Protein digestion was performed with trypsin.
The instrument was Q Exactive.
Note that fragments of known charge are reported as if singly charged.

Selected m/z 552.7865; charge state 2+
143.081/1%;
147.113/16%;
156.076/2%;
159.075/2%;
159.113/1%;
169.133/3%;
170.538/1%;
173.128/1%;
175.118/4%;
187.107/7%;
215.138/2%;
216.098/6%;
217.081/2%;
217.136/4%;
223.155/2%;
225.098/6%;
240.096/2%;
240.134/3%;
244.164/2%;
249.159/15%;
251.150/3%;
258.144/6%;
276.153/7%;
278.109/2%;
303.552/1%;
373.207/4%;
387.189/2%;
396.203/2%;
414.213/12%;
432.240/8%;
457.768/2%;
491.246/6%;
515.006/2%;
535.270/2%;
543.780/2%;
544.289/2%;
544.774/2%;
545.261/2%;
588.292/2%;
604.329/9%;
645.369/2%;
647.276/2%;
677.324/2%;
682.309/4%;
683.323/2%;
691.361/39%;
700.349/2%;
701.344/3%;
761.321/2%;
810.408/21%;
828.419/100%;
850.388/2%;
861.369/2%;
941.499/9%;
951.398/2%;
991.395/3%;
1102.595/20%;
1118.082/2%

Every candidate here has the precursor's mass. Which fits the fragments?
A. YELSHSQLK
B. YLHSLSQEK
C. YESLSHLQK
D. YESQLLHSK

Select B (YLHSLSQEK). b and y ion matches: 2 for A, 8 for B, 2 for C and 2 for D.

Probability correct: 99%
Ions assigned: y1 147.113 | y2 276.153 | y4 491.246 | y5 604.329 | y6 691.361 | y7 828.419 | y8 941.499 | b3 414.213 | y2-H2O 258.144 | y3-NH3 387.189 | y7-H2O 810.408 | b3-H2O 396.203 | a2 249.159 | prec-H2O++ 543.780 | int SQ 216.098 | int LH-CO 223.155 | int HS 225.098 | int LH 251.150